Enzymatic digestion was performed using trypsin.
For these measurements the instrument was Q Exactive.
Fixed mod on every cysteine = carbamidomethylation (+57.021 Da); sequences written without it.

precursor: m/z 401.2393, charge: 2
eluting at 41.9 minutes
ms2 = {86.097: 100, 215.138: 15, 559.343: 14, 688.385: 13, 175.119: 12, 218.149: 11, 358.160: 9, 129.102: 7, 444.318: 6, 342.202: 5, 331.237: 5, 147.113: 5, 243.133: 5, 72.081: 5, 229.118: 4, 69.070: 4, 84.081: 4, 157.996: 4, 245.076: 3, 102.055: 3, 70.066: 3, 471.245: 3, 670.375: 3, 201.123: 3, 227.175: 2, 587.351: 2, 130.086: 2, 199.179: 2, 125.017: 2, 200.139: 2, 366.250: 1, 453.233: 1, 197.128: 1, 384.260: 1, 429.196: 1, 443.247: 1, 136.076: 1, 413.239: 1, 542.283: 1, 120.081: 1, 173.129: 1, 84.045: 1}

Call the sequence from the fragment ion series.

The precursor at m/z 401.2393, charge 2+, has a neutral mass of 800.464 Da.

With water plus a proton (19.018) as the starting point, the y ladder from the C-terminus reads:
y1 147.113: +128.095 = K
y2 218.149: +71.036 = A
y3 331.237: +113.088 = L/I
y4 444.318: +113.081 = L/I
y5 559.343: +115.025 = D
y6 688.385: +129.042 = E
How far from the last y ion to MH+? 113.09 = L/I

b series read N-terminus first; origin at a proton (1.007):
b2 243.133: +242.126 = a gap that may be E + L/I, or K + N (this step gives no order)
b3 358.160: +115.027 = D
b4 471.245: +113.085 = L/I
From the final b ion to the whole peptide (MH+ minus water): 312.22 = a mass that would fit R + R

The matched sequence, IEDLLAK, has a theoretical mass of 800.464 Da. The mass differences alone cannot distinguish L from I.

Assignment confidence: 99%
Fragment matches: imm. E-H2O 84.05, imm. K-NH3 84.08, imm. L/I 86.10, imm. E 102.06, y1-H2O 129.10, y1-NH3 130.09, y1 147.11, internal LL-CO 199.18, y2-H2O 200.14, y2-NH3 201.12, a2 215.14, y2 218.15, internal LL 227.18, internal DL 229.12, b2 243.13, internal ED 245.08, y3 331.24, internal DLL 342.20, b3 358.16, internal DLLA 413.24, a4 443.25, y4 444.32, b4-H2O 453.23, b4 471.25, y5 559.34, y6-H2O 670.38, y6 688.39